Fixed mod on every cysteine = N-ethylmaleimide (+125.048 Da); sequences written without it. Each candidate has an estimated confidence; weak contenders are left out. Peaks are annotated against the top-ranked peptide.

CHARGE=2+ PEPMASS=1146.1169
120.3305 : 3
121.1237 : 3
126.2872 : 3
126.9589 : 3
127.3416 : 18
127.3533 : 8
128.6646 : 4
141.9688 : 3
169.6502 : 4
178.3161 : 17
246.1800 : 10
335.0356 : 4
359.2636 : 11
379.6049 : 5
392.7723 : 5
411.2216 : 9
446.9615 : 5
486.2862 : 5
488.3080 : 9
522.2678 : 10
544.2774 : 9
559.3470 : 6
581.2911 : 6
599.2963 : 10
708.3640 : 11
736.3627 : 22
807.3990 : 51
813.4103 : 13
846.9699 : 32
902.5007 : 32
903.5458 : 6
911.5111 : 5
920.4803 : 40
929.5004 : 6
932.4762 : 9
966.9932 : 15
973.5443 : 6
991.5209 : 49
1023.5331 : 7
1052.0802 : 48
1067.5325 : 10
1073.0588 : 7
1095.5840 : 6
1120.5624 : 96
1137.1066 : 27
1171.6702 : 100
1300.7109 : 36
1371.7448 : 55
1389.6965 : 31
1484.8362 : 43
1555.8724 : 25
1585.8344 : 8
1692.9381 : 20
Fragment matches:
m/z 246.1800: y2
m/z 359.2636: y3
m/z 411.2216: PALE internal
m/z 488.3080: y4
m/z 544.2774: PVFAE internal
m/z 559.3470: y5
m/z 581.2911: b6-18
m/z 599.2963: b6
m/z 708.3640: a7
m/z 736.3627: b7
m/z 807.3990: b8
m/z 846.9699: y16(2+)
m/z 902.5007: y17-18(2+)
m/z 920.4803: b9
m/z 966.9932: b19(2+)
m/z 991.5209: b10
m/z 1023.5331: b20(2+)
m/z 1052.0802: y20(2+)
m/z 1073.0588: b21(2+)
m/z 1095.5840: y21(2+)
m/z 1120.5624: b11
m/z 1137.1066: precursor-18(2+)
m/z 1171.6702: y11
m/z 1300.7109: y12
m/z 1371.7448: y13
m/z 1389.6965: b14
m/z 1484.8362: y14
m/z 1555.8724: y15
m/z 1585.8344: b16
m/z 1692.9381: y16
Rank 1: TSPALEHALAEPTAPVFAELVK - 0.99
Mods: none | Chemical formula: C105H167N25O32 | Theoretical neutral mass: 2290.2209 Da | Precursor error: -0.7 ppm | Intensity explained: 84% | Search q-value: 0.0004 | Measured neutral mass: 2290.219 Da | Order not shown by the fragments: P3-E6, P12-A14, P15-V16

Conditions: Species in the dataset: Yarrowia lipolytica and Rhodotorula toruloides. Experimental condition: strain: IFO0880; material: cells; method: label-free data-dependent acquisition, Orbitrap Fusion Lumos. The enzyme used for digestion was trypsin. Tandem mass spectra were obtained by HCD.